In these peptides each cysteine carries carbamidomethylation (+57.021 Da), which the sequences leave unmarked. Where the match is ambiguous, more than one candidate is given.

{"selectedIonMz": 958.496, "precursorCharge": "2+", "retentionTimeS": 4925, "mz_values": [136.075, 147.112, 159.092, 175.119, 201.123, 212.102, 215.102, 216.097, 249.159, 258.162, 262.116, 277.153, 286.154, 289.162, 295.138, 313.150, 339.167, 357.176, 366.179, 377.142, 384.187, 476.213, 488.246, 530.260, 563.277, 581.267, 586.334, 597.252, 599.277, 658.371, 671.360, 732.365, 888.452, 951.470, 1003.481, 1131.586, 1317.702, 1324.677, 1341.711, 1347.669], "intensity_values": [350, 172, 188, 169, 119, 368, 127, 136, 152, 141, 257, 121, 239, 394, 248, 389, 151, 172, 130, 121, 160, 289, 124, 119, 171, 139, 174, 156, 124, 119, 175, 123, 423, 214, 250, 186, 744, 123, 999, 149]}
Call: VDFNVPLKDGVITNDNR (99%)
Modified residues: none
Elemental formula: C83H134N24O28
Monoisotopic mass: 1914.9799 Da
Explained intensity: 34%
Peak identities: 175.12 -> y1, 289.16 -> y2, 732.37 -> y6, 888.45 -> y8, 1003.48 -> y9, 1341.71 -> y12, 671.36 -> y12++, 215.10 -> b2, 476.21 -> b4, 1324.68 -> y12-NH3

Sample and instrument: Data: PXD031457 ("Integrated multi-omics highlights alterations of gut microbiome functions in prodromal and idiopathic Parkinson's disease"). Recorded for this sample: organism: human gut metagenome; material: feces. Proteins were cut into peptides with trypsin. Data were collected on Q Exactive HF.